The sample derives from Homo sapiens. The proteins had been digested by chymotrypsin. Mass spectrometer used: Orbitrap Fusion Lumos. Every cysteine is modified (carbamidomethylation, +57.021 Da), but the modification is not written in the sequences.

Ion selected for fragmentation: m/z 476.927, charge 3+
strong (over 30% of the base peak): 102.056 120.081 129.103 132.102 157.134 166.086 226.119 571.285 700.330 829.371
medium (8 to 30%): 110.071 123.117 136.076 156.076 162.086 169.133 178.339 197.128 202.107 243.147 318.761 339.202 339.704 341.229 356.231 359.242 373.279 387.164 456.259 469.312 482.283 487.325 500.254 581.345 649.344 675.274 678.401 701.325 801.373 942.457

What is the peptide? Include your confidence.
AIRN[Deamidated]DEELNKLL - secure

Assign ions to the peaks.
y1 = 132.102, y3 = 373.279, y4 = 487.325, b3 = 341.229, b4 = 456.259, b5 = 571.285, b6 = 700.330, b7 = 829.371, b8 = 942.457, b11^2+ = 649.344, y4-18 = 469.312, a2 = 157.134, a7 = 801.373, internal LNK = 356.231, internal RN[Deamidated]D = 387.164, immonium E = 102.056

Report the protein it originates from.
Histone H2A type 1-A (H2AC1, Q96QV6), residues 87 to 98; it is shared, with other genes numbering 11.

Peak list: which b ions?
b3, b4, b5, b6, b7, b8 and b11.

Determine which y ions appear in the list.
y1, y3 and y4.